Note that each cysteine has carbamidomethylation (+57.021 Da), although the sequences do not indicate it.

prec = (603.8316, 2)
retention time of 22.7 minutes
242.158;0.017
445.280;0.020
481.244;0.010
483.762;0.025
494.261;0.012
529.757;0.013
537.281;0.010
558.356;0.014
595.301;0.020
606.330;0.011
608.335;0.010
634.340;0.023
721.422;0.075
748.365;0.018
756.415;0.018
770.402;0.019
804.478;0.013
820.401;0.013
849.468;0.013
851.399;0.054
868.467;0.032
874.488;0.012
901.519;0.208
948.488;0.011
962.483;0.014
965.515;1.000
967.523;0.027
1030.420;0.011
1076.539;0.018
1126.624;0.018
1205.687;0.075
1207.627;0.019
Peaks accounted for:
| m/z | ion |
|---|---|
| 445.280 | y4+ |
| 558.356 | y5+ |
| 721.422 | y6+ |
| 868.467 | y7+ |
| 965.515 | y8+ |
| 901.519 | y8-CH4SO+ |
| 948.488 | y8-NH3+ |
| 1076.539 | y9-NH3+ |
Top candidate: LQPM[Oxidation]YILNAK (prob. 99%)
Theoretical neutral mass: 1205.6478 Da | Mass error: +0.7 ppm | Explained intensity: 74% | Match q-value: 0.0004 | Protein match: Uncharacterized protein (L914_18551, W2MDC9) | Residues: 29-38 | Order taken from the database: L1-Q2, L7-K10

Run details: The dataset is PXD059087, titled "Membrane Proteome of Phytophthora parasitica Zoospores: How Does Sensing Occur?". organism=Phytophthora nicotianae. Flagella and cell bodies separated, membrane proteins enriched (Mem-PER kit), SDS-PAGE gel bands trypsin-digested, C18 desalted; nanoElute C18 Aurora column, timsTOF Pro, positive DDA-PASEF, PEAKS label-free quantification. The digestion used trypsin. Analysis was carried out on timsTOF Pro.